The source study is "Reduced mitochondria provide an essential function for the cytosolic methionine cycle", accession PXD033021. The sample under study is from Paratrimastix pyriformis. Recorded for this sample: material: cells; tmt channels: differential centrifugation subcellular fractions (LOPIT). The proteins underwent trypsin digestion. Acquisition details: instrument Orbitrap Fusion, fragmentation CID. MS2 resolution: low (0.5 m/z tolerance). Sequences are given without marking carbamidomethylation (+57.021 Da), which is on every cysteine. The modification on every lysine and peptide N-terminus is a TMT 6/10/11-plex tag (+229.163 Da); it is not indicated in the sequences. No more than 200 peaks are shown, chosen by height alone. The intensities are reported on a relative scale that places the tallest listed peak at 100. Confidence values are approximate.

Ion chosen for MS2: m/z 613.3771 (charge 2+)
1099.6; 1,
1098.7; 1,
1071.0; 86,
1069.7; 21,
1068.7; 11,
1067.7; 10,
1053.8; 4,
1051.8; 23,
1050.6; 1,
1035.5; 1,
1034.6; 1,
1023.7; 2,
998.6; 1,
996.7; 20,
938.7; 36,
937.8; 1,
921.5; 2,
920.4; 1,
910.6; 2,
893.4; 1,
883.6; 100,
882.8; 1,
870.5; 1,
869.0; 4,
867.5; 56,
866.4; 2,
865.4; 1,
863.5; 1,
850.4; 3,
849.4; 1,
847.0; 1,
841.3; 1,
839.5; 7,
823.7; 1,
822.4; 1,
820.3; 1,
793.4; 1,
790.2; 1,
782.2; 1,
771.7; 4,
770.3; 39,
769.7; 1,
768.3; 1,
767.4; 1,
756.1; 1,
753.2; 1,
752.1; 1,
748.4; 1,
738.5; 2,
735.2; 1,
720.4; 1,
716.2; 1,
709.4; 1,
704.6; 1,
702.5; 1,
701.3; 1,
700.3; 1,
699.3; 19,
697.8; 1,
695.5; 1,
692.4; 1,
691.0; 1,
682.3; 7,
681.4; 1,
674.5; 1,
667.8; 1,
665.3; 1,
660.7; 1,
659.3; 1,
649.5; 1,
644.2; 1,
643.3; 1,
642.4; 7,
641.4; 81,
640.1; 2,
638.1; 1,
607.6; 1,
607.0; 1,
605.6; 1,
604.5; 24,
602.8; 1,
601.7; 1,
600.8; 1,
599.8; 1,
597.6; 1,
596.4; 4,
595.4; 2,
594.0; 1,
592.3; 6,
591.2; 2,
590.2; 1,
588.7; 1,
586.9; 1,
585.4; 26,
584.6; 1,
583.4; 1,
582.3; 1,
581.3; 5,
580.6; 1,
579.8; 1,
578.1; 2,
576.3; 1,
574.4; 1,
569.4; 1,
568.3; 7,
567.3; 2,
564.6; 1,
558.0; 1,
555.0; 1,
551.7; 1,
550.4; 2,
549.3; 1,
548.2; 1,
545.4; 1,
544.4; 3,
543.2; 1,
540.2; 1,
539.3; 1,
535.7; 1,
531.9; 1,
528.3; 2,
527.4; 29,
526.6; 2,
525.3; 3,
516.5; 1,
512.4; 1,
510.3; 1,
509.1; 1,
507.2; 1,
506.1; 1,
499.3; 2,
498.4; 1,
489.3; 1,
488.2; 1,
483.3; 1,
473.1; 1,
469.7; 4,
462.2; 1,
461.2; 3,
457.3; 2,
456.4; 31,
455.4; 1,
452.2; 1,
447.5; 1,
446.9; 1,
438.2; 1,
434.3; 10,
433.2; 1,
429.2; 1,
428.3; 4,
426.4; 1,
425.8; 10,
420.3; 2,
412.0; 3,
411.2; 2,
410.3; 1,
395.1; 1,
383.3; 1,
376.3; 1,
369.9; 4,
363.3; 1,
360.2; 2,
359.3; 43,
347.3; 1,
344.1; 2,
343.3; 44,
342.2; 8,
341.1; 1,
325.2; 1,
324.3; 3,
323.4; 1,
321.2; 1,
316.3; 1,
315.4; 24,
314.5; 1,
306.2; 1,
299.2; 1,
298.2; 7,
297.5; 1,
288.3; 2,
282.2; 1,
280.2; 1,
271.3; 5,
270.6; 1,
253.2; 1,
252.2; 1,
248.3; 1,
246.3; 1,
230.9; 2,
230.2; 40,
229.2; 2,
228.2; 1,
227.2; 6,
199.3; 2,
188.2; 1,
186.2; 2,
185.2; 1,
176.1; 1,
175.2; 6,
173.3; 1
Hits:
- ILANPEALR (confidence 99%)
Mass error: +0.3 ppm
Share of listed intensity explained: 62%
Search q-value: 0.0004
Source protein: Ankyrin repeat protein (PAPYR_10338, A0ABQ8U654)
Location: 1567-1575
Observed mass: 1224.740 Da
Fragment ions: y1 at 175.2, y3 at 359.3, y5 at 585.4, y6 at 699.3, y7 at 770.3, y8 at 883.6, b1 at 343.3, b2 at 456.4, b3 at 527.4, b4 at 641.4, b5 at 738.5, b6 at 867.5, b7 at 938.7, b8 at 1051.8, y3-NH3 at 342.2, y5-H2O at 567.3, y5-NH3 at 568.3, y6-NH3 at 682.3, b6-NH3 at 850.4, a1 at 315.4, a2 at 428.3, a3 at 499.3, a6 at 839.5, a8 at 1023.7, prec-H2O++ at 604.5, y3 iso1 at 360.2, b2 iso1 at 457.3, b3 iso1 at 528.3, y5-NH3 iso1 at 569.4, b4 iso1 at 642.4, y6 iso1 at 700.3